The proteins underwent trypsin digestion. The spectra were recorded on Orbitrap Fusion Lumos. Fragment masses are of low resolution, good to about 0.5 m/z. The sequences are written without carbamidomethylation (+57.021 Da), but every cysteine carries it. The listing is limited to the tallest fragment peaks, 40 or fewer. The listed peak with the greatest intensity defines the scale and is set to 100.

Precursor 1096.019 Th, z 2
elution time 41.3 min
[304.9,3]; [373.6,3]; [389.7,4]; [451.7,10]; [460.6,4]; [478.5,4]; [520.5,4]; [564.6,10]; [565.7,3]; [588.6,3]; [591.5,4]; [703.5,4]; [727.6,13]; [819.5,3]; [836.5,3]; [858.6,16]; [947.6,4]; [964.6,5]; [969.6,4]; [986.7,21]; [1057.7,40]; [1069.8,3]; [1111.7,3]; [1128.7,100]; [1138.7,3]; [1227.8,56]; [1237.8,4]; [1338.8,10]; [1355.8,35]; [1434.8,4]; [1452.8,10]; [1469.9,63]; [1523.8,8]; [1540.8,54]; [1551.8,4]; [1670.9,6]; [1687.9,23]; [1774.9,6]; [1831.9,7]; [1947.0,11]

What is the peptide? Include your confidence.
IMDGSFANQVAAQMYLFER
Match confidence: confident, 99%

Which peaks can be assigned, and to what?
y4 at 564.6, y4 iso1 at 565.7, y5 at 727.6, b8-NH3 at 819.5, b8 at 836.5, y6 at 858.6, b9-NH3 at 947.6, b9 at 964.6, y7-NH3 at 969.6, y7 at 986.7, y8 at 1057.7, y9-NH3 at 1111.7, y9 at 1128.7, y10 at 1227.8, y11-NH3 at 1338.8, y11 at 1355.8, y12-NH3 at 1452.8, y12 at 1469.9, y13-NH3 at 1523.8, y13 at 1540.8, y14-NH3 at 1670.9, y14 at 1687.9, y15 at 1774.9, y16 at 1831.9, y17 at 1947.0

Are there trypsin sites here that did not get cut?
The peptide contains none.